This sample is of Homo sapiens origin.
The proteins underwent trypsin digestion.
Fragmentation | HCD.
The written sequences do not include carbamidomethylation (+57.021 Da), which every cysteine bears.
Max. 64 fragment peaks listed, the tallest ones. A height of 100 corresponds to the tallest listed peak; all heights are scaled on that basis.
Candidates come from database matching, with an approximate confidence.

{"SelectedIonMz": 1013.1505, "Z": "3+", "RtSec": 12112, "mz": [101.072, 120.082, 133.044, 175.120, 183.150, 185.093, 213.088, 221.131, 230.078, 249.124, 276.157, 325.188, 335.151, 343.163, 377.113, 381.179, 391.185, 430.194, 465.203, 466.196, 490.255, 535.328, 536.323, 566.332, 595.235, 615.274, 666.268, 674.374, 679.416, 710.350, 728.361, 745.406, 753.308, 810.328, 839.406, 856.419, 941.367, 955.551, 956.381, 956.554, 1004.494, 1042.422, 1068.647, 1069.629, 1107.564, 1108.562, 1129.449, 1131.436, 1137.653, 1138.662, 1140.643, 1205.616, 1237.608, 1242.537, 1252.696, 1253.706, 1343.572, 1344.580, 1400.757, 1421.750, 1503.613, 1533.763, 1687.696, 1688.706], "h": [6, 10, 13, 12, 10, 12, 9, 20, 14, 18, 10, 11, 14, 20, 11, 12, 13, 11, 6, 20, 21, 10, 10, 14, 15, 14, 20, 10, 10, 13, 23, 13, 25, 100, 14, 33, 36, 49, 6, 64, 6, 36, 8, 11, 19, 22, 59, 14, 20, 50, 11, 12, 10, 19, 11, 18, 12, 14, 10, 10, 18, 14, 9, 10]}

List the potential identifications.
NDLSQGIQPVQGLALCTLSTMGSAEMCR - secure

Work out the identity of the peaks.
- y(1), 175.120
- y(2), 335.151
- y(3), 466.196
- y(4), 595.235
- y(5), 666.268
- y(6), 753.308
- y(7), 810.328
- y(8), 941.367
- y(9), 1042.422
- y(10), 1129.449
- y(11), 1242.537
- y(12), 1343.572
- y(13), 1503.613
- b(2), 230.078
- b(3), 343.163
- b(4), 430.194
- b(6), 615.274
- b(7), 728.361
- b(8), 856.419
- b(12), 1237.608
- b(14), 1421.750
- b(7)-H2O, 710.350
- b(8)-NH3, 839.406
- int(QPV), 325.188
- int(PVQGLA), 566.332
- Q immonium, 101.072
- C(cam) immonium, 133.044
- y(12) 13C, 1344.580

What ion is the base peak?
It is y(7) at m/z 810.328: the last 7 residues (GSAEMCR), charge 1+.